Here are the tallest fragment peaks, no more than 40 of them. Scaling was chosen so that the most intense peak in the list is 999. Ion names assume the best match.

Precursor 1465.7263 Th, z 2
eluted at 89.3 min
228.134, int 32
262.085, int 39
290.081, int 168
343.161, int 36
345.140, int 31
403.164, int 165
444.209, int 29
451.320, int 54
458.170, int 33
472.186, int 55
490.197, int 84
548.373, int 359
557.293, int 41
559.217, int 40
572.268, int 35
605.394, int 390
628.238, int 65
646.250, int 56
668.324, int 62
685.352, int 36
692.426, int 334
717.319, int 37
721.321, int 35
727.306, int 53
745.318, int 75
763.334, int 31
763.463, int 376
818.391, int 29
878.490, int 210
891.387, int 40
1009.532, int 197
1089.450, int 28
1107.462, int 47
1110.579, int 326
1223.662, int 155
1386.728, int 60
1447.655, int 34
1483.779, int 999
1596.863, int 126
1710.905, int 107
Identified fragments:
228.13,internal VQ
262.09,a2
290.08,b2
343.16,internal DIN
345.14,internal QTD
403.16,b3
444.21,internal VQTD
451.32,y1
472.19,b4-H2O
490.20,b4
548.37,y2
559.22,b5-H2O
605.39,y3
646.25,b6-H2O
692.43,y4
721.32,internal PYLTMD
745.32,b7-H2O
763.33,b7
763.46,y5
878.49,y6
891.39,b8
1009.53,y7
1089.45,b10-H2O
1107.46,b10
1110.58,y8
1223.66,y9
1386.73,y10
1483.78,y11
1596.86,y12
1710.91,y13
Potential peptides:
- C[+57.0215]ELSSSVQTDINLPYLTMDASGPK[+304.2071]: 99%
Mods: carbamidomethylation on C1 and a TMTpro tag on K24
Chemical formula: C119[13C]7H205N29[15N]2O44S2
Theoretical neutral mass: 2929.4374 Da
Residues the ladder does not order: C1-E2, S5-V7, T9-D10

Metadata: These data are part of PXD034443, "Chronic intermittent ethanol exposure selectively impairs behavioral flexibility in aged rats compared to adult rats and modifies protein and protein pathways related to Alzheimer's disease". The analysed material came from Rattus norvegicus. Recorded for this sample: material: hippocampus; time: young adult (8 weeks old at start); tmt mix: ethanol gavage and water gavage rats; fraction: 20. The protein sample was treated with trypsin for digestion. Instrument used: Q Exactive HF.